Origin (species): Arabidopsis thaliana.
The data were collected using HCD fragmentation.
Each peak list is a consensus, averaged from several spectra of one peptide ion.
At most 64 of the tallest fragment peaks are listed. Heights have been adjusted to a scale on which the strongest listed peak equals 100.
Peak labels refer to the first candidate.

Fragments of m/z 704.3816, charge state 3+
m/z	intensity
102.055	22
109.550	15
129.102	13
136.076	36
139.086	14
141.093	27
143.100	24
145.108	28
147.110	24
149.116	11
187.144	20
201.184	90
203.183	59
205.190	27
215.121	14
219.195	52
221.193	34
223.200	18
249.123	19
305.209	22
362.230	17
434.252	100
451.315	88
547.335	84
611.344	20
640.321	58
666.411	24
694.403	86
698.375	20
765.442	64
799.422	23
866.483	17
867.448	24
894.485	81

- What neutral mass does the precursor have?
  2110.123 Da = 3 × (m/z − 1.00728).

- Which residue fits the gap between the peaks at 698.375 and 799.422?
  The interval measures 101.047 and matches threonine (T), residue mass 101.048.

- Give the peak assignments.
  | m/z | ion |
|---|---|
| 451.315 | y1 |
| 611.344 | y2 |
| 698.375 | y3 |
| 799.422 | y4 |
| 434.252 | b1 |
| 547.335 | b2 |
| 694.403 | b3 |
| 765.442 | b4 |
| 894.485 | b5 |
| 666.411 | a3 |
| 866.483 | a5 |
| 102.055 | immonium E |
| 305.209 | tag ion |

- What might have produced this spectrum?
  1) [iTRAQ8plex]-ELFAEFGTITSC[Carbamidomethyl]K[iTRAQ8plex]: 99%

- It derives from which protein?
  Polyadenylate-binding protein 4 (PAB4, O22173), residues 346 to 358.

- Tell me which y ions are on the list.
  y1, y2, y3 and y4.

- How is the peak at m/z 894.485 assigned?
  The ion b5 gives the peak at m/z 894.485; it corresponds to the first 5 residues (ELFAE), charge 1+.

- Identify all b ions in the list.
  b1, b2, b3, b4 and b5.